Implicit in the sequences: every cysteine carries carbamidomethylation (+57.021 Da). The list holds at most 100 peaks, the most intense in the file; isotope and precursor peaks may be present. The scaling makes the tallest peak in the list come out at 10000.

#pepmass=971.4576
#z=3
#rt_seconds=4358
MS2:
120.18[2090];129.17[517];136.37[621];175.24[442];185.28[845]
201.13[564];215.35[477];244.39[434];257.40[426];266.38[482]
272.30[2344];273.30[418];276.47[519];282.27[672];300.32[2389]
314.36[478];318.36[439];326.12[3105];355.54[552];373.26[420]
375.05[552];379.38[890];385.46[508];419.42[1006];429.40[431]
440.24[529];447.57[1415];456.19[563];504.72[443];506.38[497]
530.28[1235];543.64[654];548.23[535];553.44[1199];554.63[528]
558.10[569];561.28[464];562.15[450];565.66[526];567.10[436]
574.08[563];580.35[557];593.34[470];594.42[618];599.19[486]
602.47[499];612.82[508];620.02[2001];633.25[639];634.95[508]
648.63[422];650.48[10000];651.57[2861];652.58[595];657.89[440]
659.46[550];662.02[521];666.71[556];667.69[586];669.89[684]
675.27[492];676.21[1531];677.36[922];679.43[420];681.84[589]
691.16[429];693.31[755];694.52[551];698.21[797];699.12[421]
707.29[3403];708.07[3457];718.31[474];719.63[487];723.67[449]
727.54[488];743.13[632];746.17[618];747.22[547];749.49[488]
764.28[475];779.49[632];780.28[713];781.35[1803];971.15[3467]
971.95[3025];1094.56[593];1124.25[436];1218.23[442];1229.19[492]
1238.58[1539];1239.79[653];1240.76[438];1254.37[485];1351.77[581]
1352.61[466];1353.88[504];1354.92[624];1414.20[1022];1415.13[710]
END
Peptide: KTSFDQDSDVDIFPSDFTSEPPALPR via the M+1 peak
Match probability: 0.60
Also possible: KTSFDQ[Deamidated]DSDVDIFPSDFTSEPPALPR (prob. 0.05); anything else (prob. 0.35)
A deamidated peptide is hard to tell from a heavier isotope of the unmodified one.
Observed mass: 2911.351 Da (M+1 peak)
Labelled peaks for the leading candidate:
- 120.18: imm F
- 175.24: y1
- 272.30: y2
- 300.32: b3-NH3
- 326.12: y6²⁺
- 385.46: y3
- 553.44: y5
- 554.63: y5 iso1
- 620.02: b11²⁺
- 650.48: y6
- 651.57: y6 iso1
- 676.21: b12²⁺
- 707.29: y13²⁺ or b6
- 779.49: y7
- 781.35: y14²⁺
- 1238.58: b11
- 1351.77: b12
- 1352.61: b12 iso1

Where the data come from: Organism of origin: Mus musculus. Retinas lysed in 8 M urea buffer with sonication, FASP digestion (DTT/iodoacetamide, trypsin), C18 desalting; label-free LC-MS/MS on Orbitrap Fusion Lumos in data-dependent acquisition mode, MaxQuant/MaxLFQ quantification. Sample conditions: material: retina; genotype: RhoP23H/WT heterozygous; health: retinitis pigmentosa model (autosomal dominant). The protein sample was treated with trypsin for digestion. The fragmentation method was HCD, and the measurements were made on Orbitrap Fusion Lumos. Fragment tolerance: 0.5 m/z.